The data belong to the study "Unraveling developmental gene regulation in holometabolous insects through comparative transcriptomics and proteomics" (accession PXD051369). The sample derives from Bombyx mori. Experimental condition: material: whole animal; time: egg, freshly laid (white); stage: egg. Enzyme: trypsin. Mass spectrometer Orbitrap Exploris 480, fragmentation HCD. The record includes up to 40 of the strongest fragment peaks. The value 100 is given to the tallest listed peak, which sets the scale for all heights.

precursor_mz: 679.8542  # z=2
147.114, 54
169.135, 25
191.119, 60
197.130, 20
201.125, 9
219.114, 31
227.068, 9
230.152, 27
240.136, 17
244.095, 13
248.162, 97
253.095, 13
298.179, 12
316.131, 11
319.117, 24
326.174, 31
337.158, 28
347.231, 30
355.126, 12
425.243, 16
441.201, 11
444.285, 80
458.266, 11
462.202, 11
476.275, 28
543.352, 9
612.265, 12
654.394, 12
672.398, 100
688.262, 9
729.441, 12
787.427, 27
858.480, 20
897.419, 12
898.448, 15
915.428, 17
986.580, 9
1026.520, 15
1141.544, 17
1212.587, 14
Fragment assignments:
248.16  y2
444.29  y4
147.11  y1
347.23  y3
230.15  y2-18
169.14  internal VP-28
197.13  internal VP
858.48  y7
915.43  b7
1212.59  b10
244.10  internal DQ
298.18  internal PVT
612.27  b5-18
729.44  y6
897.42  b7-18
355.13  b3-18
316.13  internal EW
986.58  y8
543.35  y5
201.13  internal VT
227.07  b2-18
Match: EDQKEWVPVTK, very high
PTMs: none | Chemical formula: C61H95N15O20 | Calculated mass: 1357.6878 Da | Explained intensity: 52% | Protein: Small ribosomal subunit protein uS5 (RpS2, Q5UAP3) | Observed mass: 1357.694 Da